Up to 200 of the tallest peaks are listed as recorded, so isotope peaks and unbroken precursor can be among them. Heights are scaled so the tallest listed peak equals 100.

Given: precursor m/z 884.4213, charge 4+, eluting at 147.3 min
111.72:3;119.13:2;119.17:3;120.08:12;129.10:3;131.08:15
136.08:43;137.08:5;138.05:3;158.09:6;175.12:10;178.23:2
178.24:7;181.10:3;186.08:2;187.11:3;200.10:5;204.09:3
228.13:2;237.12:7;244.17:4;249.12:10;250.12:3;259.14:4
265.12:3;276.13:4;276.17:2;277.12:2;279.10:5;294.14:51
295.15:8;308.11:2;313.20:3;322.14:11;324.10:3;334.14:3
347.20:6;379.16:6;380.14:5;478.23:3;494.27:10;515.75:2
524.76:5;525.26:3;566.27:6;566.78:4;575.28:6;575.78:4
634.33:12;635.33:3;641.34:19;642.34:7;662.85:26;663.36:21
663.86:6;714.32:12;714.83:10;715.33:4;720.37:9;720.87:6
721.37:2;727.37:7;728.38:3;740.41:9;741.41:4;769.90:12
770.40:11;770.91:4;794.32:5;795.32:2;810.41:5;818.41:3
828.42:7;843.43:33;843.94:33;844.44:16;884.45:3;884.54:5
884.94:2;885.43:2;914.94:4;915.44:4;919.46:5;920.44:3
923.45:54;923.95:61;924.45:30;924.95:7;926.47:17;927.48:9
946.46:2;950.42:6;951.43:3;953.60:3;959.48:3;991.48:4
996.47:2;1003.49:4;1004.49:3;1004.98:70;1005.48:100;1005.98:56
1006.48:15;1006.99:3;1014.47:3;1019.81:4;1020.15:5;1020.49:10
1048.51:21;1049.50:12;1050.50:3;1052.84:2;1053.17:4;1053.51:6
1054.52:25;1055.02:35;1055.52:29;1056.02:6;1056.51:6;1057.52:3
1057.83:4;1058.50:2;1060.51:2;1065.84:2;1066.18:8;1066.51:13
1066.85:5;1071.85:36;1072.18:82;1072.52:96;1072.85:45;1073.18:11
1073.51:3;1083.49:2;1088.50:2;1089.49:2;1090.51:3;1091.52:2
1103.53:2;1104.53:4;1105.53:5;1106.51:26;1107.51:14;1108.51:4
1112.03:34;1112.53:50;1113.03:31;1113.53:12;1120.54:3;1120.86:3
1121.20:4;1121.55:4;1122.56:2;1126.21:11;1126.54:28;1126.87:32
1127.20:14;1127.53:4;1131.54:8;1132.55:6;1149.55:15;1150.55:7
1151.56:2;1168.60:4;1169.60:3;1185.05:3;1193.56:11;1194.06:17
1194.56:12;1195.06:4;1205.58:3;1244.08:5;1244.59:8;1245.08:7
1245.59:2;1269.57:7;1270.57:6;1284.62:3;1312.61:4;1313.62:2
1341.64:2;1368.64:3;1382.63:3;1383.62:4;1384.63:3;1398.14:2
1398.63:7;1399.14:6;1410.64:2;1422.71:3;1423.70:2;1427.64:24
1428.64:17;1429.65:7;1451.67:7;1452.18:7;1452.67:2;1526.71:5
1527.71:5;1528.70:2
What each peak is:
m/z 175.12: y1
m/z 276.17: y2
m/z 347.20: y3
m/z 494.27: y4
m/z 641.34: y5
m/z 740.41: y6
m/z 926.47: y8
m/z 1168.60: y10
m/z 662.85: y11^2
m/z 720.37: y12^2
m/z 769.90: y13^2
m/z 843.43: y14^2
m/z 923.45: y15^2
m/z 1004.98: y16^2
m/z 1054.52: y17^2
m/z 1112.03: y18^2
m/z 1193.56: y19^2
m/z 1244.08: y20^2
m/z 1019.81: y25^3
m/z 1052.84: y26^3
m/z 1071.85: y27^3
m/z 1126.21: y28^3
m/z 322.14: b2
m/z 379.16: b3
m/z 478.23: b4
m/z 634.33: b5
m/z 818.41: b7
m/z 919.46: b8
m/z 1048.51: b9
m/z 524.76: b9^2
m/z 1149.55: b10
m/z 575.28: b10^2
m/z 1312.61: b11
m/z 1427.64: b12
m/z 714.32: b12^2
m/z 1526.71: b13
m/z 1398.14: b23^2
m/z 1014.47: b25^3
m/z 158.09: y1-NH3
m/z 259.14: y2-NH3
m/z 1422.71: y12-NH3
m/z 914.94: y15-NH3^2
m/z 996.47: y16-NH3^2
m/z 1103.53: y18-NH3^2
m/z 1185.05: y19-NH3^2
m/z 515.75: b9-H2O^2
m/z 1131.54: b10-H2O
m/z 566.27: b10-H2O^2
m/z 131.08: a1
m/z 294.14: a2
m/z 1284.62: a11
m/z 237.12: int TY-CO
m/z 265.12: int TY
m/z 279.10: int YD
m/z 308.11: int C[Carbamidomethyl]F
m/z 313.20: int GVR
m/z 324.10: int YC[Carbamidomethyl]
m/z 120.08: immonium F
m/z 136.08: immonium Y
m/z 137.08: immonium Y 13C
m/z 295.15: a2 13C
m/z 525.26: b9^2 13C
m/z 566.78: b10-H2O^2 13C
m/z 575.78: b10^2 13C
m/z 635.33: b5 13C
m/z 642.34: y5 13C
m/z 663.36: y11^2 13C
m/z 663.86: y11^2 13C2
m/z 714.83: b12^2 13C
m/z 715.33: b12^2 13C2
m/z 720.87: y12^2 13C
m/z 721.37: y12^2 13C2
m/z 741.41: y6 13C
m/z 770.40: y13^2 13C
m/z 770.91: y13^2 13C2
m/z 843.94: y14^2 13C
m/z 844.44: y14^2 13C2
m/z 915.44: y15-NH3^2 13C
m/z 923.95: y15^2 13C
m/z 924.45: y15^2 13C2
m/z 924.95: y15^2 13C3
m/z 927.48: y8 13C
m/z 1005.48: y16^2 13C
m/z 1005.98: y16^2 13C2
m/z 1006.48: y16^2 13C3
m/z 1020.15: y25^3 13C
m/z 1020.49: y25^3 13C2
m/z 1049.50: b9 13C
m/z 1050.50: b9 13C2
m/z 1053.17: y26^3 13C
m/z 1053.51: y26^3 13C2
m/z 1055.02: y17^2 13C
m/z 1055.52: y17^2 13C2
m/z 1056.02: y17^2 13C3
m/z 1072.18: y27^3 13C
m/z 1072.52: y27^3 13C2
m/z 1072.85: y27^3 13C3
m/z 1112.53: y18^2 13C
m/z 1113.03: y18^2 13C2
m/z 1113.53: y18^2 13C3
m/z 1126.54: y28^3 13C
m/z 1126.87: y28^3 13C2
m/z 1127.20: y28^3 13C3
m/z 1132.55: b10-H2O 13C
m/z 1150.55: b10 13C
m/z 1151.56: b10 13C2
m/z 1169.60: y10 13C
m/z 1194.06: y19^2 13C
m/z 1194.56: y19^2 13C2
m/z 1195.06: y19^2 13C3
m/z 1244.59: y20^2 13C
m/z 1245.08: y20^2 13C2
m/z 1245.59: y20^2 13C3
m/z 1313.62: b11 13C
m/z 1423.70: y12-NH3 13C
m/z 1428.64: b12 13C
m/z 1429.65: b12 13C2
m/z 1527.71: b13 13C
m/z 1528.70: b13 13C2
Suggested sequence: [Carbamidomethyl]-TYGVRPSTETYDVYC[Carbamidomethyl]FVDRLEGEVFFATR
Match confidence: fair
Not ruled out: n/a
Neutral mass: 3533.656 Da

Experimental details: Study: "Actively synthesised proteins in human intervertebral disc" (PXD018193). organism=Homo sapiens. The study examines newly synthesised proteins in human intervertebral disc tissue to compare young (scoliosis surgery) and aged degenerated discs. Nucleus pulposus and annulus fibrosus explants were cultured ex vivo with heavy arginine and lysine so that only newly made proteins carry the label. Enzyme used for proteolysis: trypsin. The instrument in this experiment was Orbitrap Fusion Lumos; ions were fragmented by HCD.